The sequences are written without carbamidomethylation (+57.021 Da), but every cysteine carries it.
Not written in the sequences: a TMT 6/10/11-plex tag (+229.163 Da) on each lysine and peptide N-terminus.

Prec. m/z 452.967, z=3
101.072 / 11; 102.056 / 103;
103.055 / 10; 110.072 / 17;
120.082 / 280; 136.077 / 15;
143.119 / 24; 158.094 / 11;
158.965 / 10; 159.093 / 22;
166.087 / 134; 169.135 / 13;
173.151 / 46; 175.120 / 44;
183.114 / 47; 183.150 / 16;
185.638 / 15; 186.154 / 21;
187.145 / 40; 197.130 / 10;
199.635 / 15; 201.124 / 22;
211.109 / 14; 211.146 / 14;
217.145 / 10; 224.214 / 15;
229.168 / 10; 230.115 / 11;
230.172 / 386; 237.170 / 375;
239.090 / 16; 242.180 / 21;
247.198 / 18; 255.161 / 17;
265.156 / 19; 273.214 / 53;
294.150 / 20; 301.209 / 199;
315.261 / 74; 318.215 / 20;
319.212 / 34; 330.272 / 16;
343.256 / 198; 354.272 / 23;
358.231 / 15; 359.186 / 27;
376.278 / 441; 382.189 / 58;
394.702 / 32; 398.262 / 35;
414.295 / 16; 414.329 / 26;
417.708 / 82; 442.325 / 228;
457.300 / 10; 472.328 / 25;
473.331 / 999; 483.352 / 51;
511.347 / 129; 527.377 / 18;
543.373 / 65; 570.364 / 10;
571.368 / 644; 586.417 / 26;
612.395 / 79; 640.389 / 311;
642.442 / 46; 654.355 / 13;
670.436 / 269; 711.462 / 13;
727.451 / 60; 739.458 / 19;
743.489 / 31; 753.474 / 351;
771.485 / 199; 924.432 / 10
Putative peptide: LVEVTLPK [0.99]
Mods: only the fixed ones
Chemical formula: C58[13C]8H115N11[15N]2O16
Share of listed intensity explained: 67%
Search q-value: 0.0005
From protein: Glutamyl-tRNA(Gln) amidotransferase subunit A (gatA, Q0KFF8)
Observed mass: 1355.879 Da
Residues the ladder does not order: none
Peaks accounted for: 376.278 (y1); 473.331 (y2); 237.170 (y2++); 586.417 (y3); 343.256 (b1); 442.325 (b2); 571.368 (b3); 670.436 (b4); 771.485 (b5); 753.474 (b5-H2O); 315.261 (a1); 414.329 (a2); 543.373 (a3); 642.442 (a4); 743.489 (a5); 183.114 (int(VT-H2O)); 183.150 (int(LP-CO)); 201.124 (int(VT)); 211.146 (int(LP)); 102.056 (E immonium); 230.172 (tag ion)

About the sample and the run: The sample material stems from Cupriavidus necator H16. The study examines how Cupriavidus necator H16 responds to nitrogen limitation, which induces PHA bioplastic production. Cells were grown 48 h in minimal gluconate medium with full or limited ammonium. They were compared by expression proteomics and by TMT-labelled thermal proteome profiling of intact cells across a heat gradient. Experimental condition: strain: H16; material: cells. The digest was prepared with trypsin. The instrument used was Q Exactive. Where isotope peaks gave a fragment's charge, it was converted to its singly charged m/z.